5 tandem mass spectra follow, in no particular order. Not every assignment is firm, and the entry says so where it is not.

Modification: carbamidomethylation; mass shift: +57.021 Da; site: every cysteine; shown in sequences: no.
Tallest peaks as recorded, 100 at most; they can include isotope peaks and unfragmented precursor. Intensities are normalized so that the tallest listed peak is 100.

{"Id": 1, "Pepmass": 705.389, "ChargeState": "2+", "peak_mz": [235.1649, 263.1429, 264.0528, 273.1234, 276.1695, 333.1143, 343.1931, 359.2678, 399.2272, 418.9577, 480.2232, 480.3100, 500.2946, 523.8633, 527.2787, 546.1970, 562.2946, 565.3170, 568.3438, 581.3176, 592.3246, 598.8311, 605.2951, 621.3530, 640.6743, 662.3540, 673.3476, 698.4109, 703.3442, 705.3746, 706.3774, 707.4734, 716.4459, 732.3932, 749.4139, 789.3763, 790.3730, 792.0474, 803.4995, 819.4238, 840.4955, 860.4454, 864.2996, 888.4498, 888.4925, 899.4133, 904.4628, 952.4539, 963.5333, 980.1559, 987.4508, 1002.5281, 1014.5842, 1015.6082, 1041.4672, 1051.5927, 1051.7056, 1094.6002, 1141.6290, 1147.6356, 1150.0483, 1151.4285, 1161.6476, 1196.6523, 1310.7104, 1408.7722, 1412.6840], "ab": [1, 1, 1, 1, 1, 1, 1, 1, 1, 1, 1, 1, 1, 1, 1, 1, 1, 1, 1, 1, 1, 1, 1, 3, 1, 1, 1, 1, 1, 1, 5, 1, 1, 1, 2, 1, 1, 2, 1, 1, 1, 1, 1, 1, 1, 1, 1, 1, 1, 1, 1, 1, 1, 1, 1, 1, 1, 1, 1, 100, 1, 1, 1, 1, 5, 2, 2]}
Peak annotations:
1147.6356 → y9
1310.7104 → y10
621.3530 → y5
749.4139 → y6
263.1429 → b2
605.2951 → internal-K(hib)QFD
565.3170 → y9-18^2+
732.3932 → y6-17
527.2787 → internal-PSK(hib)Q
359.2678 → y3
963.5333 → y7
789.3763 → internal-PSK(hib)QFD
What it could be:
1. VYPSK(hib)QFDVLK (40%)
2. other (60%)

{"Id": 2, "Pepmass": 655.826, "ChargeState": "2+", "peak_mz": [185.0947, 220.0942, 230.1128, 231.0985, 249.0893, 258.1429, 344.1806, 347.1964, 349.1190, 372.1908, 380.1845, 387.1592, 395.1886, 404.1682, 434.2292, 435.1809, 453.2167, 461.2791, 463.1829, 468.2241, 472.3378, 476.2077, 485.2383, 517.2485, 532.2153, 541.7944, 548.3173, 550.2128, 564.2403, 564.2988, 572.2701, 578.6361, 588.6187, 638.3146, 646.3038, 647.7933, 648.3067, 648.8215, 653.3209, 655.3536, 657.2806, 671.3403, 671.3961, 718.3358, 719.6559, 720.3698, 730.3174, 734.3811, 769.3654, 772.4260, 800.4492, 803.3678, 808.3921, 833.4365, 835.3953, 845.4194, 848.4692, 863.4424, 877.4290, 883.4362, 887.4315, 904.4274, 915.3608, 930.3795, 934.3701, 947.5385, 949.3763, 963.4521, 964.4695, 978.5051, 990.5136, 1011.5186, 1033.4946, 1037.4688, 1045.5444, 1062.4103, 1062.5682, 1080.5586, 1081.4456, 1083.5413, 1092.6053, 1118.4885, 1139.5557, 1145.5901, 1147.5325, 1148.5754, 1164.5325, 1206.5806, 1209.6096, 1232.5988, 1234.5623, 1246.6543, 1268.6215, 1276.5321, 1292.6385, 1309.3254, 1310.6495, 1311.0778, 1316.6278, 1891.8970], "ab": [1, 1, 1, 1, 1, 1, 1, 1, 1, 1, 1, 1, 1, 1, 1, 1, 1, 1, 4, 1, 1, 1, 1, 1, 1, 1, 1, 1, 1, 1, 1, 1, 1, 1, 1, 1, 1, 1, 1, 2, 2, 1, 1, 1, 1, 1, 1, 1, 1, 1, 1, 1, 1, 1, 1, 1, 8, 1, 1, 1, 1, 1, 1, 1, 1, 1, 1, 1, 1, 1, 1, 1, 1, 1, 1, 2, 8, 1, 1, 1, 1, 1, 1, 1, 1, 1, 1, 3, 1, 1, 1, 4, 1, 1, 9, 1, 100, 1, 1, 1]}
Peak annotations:
1310.6495 → p
1062.5682 → y9
848.4692 → y7
463.1829 → b4
947.5385 → y8
1209.6096 → y10
1147.5325 → b10-17
347.1964 → y3
877.4290 → b7
434.2292 → y4
550.2128 → b5
1045.5444 → y9-17
532.2153 → b5-18
964.4695 → b8
258.1429 → y2-18
249.0893 → b2
1164.5325 → b10
What it could be:
1. TM(ox)DVSK(hib)LSAEK (30%)
2. other (70%)

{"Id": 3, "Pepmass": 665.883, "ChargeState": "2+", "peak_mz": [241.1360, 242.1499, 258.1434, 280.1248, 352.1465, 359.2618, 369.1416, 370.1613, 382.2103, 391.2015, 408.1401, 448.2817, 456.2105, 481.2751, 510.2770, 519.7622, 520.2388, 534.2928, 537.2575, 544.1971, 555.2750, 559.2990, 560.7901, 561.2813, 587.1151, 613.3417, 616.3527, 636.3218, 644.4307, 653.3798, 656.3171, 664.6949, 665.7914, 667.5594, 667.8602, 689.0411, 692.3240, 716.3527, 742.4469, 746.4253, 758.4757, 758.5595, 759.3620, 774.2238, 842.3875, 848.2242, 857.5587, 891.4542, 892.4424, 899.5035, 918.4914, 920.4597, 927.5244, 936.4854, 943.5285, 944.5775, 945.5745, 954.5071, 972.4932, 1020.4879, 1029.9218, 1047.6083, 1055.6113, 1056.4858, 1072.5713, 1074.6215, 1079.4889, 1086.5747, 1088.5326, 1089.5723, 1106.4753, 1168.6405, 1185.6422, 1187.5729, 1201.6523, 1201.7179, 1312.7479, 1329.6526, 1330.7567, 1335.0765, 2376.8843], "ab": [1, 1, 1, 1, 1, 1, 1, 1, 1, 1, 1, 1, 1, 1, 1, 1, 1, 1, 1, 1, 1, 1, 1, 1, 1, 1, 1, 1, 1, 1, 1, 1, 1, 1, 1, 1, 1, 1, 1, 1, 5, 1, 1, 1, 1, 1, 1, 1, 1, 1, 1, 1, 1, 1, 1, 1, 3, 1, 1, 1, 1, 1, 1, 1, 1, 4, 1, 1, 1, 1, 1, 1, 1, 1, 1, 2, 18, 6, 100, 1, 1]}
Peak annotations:
1330.7567 → p
758.4757 → y6
1201.7179 → y10
555.2750 → b5-18
944.5775 → y8
456.2105 → b4-18
857.5587 → y7
359.2618 → y3
644.4307 → y5
258.1434 → b2
370.1613 → b3-17
1055.6113 → y9-18
954.5071 → b8-18
972.4932 → b8
What it could be:
1. EKESVNAK(hib)VLK (35%)
2. other (65%)

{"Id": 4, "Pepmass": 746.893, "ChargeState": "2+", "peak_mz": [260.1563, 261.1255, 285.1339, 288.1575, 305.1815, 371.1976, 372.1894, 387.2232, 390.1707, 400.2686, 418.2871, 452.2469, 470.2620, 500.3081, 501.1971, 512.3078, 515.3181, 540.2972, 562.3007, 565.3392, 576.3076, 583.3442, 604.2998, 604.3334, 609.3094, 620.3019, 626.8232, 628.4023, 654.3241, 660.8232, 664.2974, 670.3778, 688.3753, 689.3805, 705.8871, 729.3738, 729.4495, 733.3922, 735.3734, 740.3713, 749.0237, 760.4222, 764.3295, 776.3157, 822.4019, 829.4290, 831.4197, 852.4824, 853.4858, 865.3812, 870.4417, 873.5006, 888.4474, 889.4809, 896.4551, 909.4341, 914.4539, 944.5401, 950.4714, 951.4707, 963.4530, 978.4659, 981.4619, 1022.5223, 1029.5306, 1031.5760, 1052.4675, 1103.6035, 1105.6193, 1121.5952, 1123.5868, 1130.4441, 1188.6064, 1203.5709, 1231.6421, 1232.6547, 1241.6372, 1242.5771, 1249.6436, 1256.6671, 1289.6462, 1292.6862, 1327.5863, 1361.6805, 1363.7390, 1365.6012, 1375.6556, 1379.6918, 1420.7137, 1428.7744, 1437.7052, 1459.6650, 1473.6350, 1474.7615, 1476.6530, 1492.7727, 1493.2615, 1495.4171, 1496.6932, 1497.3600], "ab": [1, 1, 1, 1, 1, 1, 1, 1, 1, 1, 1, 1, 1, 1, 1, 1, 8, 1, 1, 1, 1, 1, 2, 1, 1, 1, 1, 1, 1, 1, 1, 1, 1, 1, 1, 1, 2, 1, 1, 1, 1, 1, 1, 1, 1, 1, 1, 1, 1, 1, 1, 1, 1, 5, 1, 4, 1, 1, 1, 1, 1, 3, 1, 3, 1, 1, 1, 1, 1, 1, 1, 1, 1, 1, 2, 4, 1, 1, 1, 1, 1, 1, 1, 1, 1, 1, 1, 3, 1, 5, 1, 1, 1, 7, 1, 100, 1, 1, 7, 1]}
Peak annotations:
1492.7727 → p
515.3181 → y5
889.4809 → y8
1232.6547 → y10
1379.6918 → y11
978.4659 → b7
604.2998 → b4
729.4495 → y7
305.1815 → y3
628.4023 → y6
576.3076 → a4
764.3295 → b5
1361.6805 → y11-18
1103.6035 → y9
390.1707 → b3
261.1255 → b2
865.3812 → b6
1188.6064 → b9
1289.6462 → b10
950.4714 → a7
288.1575 → y3-17
What it could be:
1. IM(ox)EK(hib)CTLPLTGK (90%)
Monoisotopic mass: 1491.7677 Da | From protein: Succinyl-CoA:3-ketoacid coenzyme A transferase 1, mitochondrial (Oxct1, Q9D0K2) | Residues: 452-463

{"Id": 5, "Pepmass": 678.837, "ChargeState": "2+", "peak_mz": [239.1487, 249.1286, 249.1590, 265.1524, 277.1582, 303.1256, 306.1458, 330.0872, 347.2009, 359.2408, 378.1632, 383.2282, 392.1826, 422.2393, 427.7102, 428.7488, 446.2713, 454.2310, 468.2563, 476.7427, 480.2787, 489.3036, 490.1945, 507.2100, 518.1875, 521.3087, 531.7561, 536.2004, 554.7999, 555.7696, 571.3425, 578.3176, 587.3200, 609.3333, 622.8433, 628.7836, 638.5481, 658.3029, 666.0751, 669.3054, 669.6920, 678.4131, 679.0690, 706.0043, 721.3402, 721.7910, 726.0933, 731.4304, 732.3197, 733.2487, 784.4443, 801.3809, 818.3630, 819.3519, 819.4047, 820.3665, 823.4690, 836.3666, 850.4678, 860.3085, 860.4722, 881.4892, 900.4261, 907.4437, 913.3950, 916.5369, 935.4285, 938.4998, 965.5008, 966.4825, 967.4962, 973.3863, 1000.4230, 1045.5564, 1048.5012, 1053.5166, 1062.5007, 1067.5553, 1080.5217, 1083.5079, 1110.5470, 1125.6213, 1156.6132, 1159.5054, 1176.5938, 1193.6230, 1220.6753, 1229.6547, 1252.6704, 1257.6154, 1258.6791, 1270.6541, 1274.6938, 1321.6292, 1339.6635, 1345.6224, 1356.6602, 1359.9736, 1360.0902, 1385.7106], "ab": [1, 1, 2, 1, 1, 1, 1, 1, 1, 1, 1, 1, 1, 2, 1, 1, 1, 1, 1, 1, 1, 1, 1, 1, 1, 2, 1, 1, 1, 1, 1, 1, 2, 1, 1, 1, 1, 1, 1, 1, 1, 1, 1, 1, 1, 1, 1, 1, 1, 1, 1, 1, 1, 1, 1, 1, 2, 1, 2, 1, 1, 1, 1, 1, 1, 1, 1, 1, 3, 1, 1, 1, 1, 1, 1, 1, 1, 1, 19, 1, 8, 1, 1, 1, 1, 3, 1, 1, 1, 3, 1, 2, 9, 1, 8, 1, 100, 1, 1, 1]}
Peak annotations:
1080.5217 → y8
1193.6230 → y9
965.5008 → y7
249.1590 → a2
422.2393 → y3
521.3087 → y4
850.4678 → y6
277.1582 → b2
507.2100 → b4
935.4285 → b7
721.3402 → b5
818.3630 → b6-18
836.3666 → b6
392.1826 → b3
819.3519 → b6-17
531.7561 → y8-18^2+
1062.5007 → y8-18
907.4437 → a7
1176.5938 → y9-17
What it could be:
1. YIDDK(hib)DVFQK (90%)
Monoisotopic mass: 1355.6609 Da | From protein: Cullin-2 (Cul2, Q9D4H8) | Residues: 424-433

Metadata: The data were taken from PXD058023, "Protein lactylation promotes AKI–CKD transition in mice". This one is from Mus musculus. Peptides were produced with trypsin as the protease. Acquisition was done on timsTOF Pro. Processing: isotope clusters collapsed and converted to charge 1; other peaks left as measured.